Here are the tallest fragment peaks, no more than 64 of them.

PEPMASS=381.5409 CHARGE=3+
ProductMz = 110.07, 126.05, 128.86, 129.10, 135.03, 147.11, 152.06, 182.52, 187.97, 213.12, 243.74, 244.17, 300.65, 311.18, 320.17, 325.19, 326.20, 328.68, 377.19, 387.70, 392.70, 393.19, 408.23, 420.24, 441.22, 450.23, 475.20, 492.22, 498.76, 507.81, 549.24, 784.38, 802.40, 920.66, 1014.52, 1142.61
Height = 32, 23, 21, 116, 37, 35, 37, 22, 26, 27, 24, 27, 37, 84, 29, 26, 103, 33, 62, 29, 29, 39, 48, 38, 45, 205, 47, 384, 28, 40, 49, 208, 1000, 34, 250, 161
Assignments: b7+ at 802.40; b4+ at 492.22; b7-H2O+ at 784.38; b8++ at 450.23; precursor+ at 1142.61; y1-H2O+ at 129.10; y6++ at 326.20; GPR internal at 311.18; b3+ at 377.19; b5+ at 549.24; GPRP internal at 408.23; b4-NH3+ at 475.20; b8-H2O++ at 441.22; b7-NH3++ at 393.19; y1+ at 147.11; b2+ at 320.17; b7-H2O++ at 392.70; b9++ at 498.76; y2+ at 244.17
Best candidate: RYGDGPRPPK (confident, 99%)
Modified residues: none | Molecular formula: C50H79N17O14 | Theoretical neutral mass: 1141.5992 Da | Precursor error: +1.4 ppm | Organism: Homo sapiens

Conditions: Sample organism: Homo sapiens. HLA class I immunopeptidomics of primary colorectal tumours was combined with matched RNA-seq. The aim was to find tumour-associated and aberrantly expressed tumour-specific antigens, and to test whether microsatellite-stable tumours are antigen poor compared with microsatellite-unstable ones. Each tumour gave one immunoprecipitation, injected twice. Sample conditions: material: primary tumor tissue (colon); clinical group: colorectal adenocarcinoma; extract: HLA class I peptides (W6/32 immunoprecipitation). A protease was not used on the sample before the peptides were measured. Note that the instrument was Orbitrap Ascend.